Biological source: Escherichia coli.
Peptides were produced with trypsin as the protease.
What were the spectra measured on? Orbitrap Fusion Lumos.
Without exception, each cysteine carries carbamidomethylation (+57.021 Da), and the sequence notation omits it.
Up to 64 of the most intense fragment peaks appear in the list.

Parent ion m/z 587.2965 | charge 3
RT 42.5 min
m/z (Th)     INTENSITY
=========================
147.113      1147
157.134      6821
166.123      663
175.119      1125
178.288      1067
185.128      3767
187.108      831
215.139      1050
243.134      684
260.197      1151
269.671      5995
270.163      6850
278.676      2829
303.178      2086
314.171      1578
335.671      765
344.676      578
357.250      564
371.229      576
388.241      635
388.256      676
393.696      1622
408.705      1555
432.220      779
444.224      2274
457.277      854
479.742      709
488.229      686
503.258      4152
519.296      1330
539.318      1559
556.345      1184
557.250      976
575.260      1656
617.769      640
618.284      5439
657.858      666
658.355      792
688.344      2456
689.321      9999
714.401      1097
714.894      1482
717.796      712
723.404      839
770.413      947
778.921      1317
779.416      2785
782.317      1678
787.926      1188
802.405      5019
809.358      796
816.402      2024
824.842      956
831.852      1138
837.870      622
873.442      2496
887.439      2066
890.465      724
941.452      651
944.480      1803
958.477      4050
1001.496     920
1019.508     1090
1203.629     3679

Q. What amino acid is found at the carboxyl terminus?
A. That is arginine (R).

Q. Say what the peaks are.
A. 175.119 -> y1 | 303.178 -> y2 | 432.220 -> y3 | 503.258 -> y4 | 618.284 -> y5 | 689.321 -> y6 | 802.405 -> y7 | 873.442 -> y8 | 944.480 -> y9 | 488.229 -> b4 | 575.260 -> b5 | 688.344 -> b6 | 344.676 -> b6²⁺ | 816.402 -> b7 | 408.705 -> b7²⁺ | 887.439 -> b8 | 444.224 -> b8²⁺ | 958.477 -> b9 | 479.742 -> b9²⁺ | 557.250 -> b5-H2O | 335.671 -> b6-H2O²⁺ | 941.452 -> b9-NH3 | 157.134 -> int AI-CO | 185.128 -> int AI

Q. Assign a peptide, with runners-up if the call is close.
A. KQCASLQAAIADAEQR
Match probability: 99%
Alternatives: -

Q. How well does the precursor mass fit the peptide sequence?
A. By calculation the m/z is 587.2967, which means an error of -0.3 ppm.

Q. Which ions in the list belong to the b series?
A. b4, b5, b6, b7, b8 and b9.